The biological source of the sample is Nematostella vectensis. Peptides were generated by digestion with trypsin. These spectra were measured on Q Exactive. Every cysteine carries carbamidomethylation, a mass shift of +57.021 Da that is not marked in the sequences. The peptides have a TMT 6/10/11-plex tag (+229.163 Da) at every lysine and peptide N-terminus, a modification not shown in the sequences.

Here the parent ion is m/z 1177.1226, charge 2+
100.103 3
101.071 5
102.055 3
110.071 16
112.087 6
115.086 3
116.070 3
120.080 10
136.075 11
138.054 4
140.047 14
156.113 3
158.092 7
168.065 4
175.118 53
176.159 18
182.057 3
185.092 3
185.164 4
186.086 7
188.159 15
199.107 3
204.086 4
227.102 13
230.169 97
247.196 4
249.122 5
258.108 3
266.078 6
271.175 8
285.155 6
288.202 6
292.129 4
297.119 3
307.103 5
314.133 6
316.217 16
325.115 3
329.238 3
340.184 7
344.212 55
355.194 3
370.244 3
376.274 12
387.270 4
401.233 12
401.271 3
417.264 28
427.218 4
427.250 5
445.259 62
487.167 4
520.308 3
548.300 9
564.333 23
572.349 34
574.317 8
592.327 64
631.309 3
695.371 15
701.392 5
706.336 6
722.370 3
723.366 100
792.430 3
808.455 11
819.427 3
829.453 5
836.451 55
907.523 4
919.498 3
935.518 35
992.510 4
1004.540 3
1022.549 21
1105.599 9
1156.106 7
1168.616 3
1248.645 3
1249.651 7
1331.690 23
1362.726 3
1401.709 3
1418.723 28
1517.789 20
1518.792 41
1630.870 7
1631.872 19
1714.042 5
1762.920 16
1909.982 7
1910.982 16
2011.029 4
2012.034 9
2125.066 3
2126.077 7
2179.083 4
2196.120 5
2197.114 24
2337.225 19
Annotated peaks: 175.118 is y1 | 288.202 is y2 | 387.270 is y3 | 572.349 is y5 | 701.392 is y6 | 829.453 is y7 | 992.510 is y8 | 1105.599 is y9 | 1331.690 is y11 | 1418.723 is y12 | 1517.789 is y13 | 1630.870 is y14 | 344.212 is b1 | 445.259 is b2 | 592.327 is b3 | 723.366 is b4 | 836.451 is b5 | 935.518 is b6 | 1022.549 is b7 | 1248.645 is b9 | 158.092 is y1-NH3 | 271.175 is y2-NH3 | 370.244 is y3-NH3 | 427.250 is b2-H2O | 574.317 is b3-H2O | 706.336 is b4-NH3 | 819.427 is b5-NH3 | 1004.540 is b7-H2O | 316.217 is a1 | 417.264 is a2 | 564.333 is a3 | 695.371 is a4 | 808.455 is a5 | 907.523 is a6 | 1168.616 is parent-NH3++ | 185.092 is SP internal | 186.086 is GQ internal | 199.107 is PE-CO internal | 227.102 is PE internal | 249.122 is TF internal | 258.108 is QE internal | 285.155 is GQV internal | 292.129 is YQ internal | 314.133 is SPE internal | 340.184 is PEL internal | 427.218 is SPEL internal | 631.309 is PELYQ internal | 101.071 is imm(Q) | 102.055 is imm(E) | 112.087 is imm(R-NH3) | 120.080 is imm(F) | 136.075 is imm(Y) | 230.169 is whole tag
ID: NTFMIVSPELYQEGQVLR [very high]
PTMs: only the fixed ones; Molecular formula: C103[13C]4H170N25[15N]O31S; Theoretical neutral mass: 2352.2351 Da; Cleavages seen: 15 of 17; Species: Nematostella vectensis; Residues the ladder does not order: P8-E9, G14-Q15